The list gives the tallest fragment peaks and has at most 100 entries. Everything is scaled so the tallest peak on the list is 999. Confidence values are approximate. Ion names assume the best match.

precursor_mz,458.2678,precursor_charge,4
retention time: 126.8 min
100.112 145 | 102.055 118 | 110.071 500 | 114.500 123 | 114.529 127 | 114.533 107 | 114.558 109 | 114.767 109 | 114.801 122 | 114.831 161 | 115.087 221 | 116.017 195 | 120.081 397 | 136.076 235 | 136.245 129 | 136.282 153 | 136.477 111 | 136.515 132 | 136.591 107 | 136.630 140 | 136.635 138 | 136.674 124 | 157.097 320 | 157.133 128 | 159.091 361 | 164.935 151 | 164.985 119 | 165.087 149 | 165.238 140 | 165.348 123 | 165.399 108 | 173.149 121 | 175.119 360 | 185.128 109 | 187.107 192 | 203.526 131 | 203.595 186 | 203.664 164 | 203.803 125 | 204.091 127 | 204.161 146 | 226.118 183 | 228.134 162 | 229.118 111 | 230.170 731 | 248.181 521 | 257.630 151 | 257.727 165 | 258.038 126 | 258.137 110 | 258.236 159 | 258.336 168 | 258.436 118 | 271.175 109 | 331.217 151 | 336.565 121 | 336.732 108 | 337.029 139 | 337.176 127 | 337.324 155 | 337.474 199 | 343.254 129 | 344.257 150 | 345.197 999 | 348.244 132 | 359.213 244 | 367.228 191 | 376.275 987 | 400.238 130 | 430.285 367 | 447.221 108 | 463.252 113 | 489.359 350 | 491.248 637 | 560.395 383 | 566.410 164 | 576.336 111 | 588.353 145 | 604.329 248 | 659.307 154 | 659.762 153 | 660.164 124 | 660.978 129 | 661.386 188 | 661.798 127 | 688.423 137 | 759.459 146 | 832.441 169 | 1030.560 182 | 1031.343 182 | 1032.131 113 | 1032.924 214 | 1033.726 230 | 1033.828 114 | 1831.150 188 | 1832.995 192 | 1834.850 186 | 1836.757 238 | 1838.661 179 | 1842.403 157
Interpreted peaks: y1 +K(tmt) 376.275, y2 +L 489.359, y3 +A 560.395, b1 +(tmt)-T 331.217, b2 +C(cam) 491.248, b3 +I 604.329, b5 +LD 832.441, a2 463.252, a3 576.336, intact tag 230.170
Assignment: (tmt)-TC(cam)ILDVNPQALK(tmt)
Estimated probability: 99%
Formula: C75[13C]8H142N18[15N]2O23S; Theoretical neutral mass: 1829.0487 Da; Mass error: -3.6 ppm; Intensity explained: 20%; Cleavages seen: 7 of 11; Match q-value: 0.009; Source protein: Protein PALS2 (Pals2, Q9JLB0); Protein positions: 444-455; Species: Mus musculus; Observed mass: 1829.042 Da

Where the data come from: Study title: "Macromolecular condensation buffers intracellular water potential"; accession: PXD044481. Sample: Mus musculus. Conditions of this sample: material: primary lung fibroblasts; tmt channels: control, hypoosmotic, hyperosmotic, low temperature, high temperature (duplicates) mixed in one run. Protease used: trypsin. The spectra come from Q Exactive, and fragmentation was by HCD.